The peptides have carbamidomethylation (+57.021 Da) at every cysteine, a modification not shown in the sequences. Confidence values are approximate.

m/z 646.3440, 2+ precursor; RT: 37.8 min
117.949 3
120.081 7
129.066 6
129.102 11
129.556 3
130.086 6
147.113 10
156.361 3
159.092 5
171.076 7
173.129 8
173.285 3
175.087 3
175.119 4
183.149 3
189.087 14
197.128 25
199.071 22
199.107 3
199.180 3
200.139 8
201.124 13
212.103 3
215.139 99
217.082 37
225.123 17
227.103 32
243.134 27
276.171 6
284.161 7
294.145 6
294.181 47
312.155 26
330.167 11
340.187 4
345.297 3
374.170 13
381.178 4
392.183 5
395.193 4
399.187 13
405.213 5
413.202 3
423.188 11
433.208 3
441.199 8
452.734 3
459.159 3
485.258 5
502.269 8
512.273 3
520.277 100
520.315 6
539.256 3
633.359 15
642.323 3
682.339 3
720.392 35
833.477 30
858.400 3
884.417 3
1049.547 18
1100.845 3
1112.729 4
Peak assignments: y1 +K at 147.11, y2 +F at 294.18, y4 +PE at 520.28, y5 +L at 633.36, y6 +S at 720.39, y7 +L at 833.48, y9 +SE at 1049.55, b2 +EL at 243.13, b3 +S at 330.17, y1-H2O at 129.10, y1-NH3 at 130.09, y2-H2O at 276.17, y3-H2O at 405.21, y4-H2O at 502.27, b2-H2O at 225.12, b3-H2O at 312.16, b4-H2O at 441.20, a2 at 215.14, int. LS-CO at 173.13, int. SE-CO at 189.09, int. SE-H2O at 199.07, int. PE-CO at 199.11, int. LS at 201.12, int. SE at 217.08, int. PE at 227.10, int. LPE at 340.19, int. PEF at 374.17, F immonium at 120.08
What it could be:
1. ELSELSLPEFK (0.99)
Formula: C59H94N12O20
Precursor mass error: +2.1 ppm
Cleavages seen: 8 of 10
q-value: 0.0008
Precursor neutral mass: 1290.673 Da
Order not fixed by the main ion series: E1-L2, P8-E9

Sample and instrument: Enzyme: trypsin. Mass spectrometer used: Q Exactive.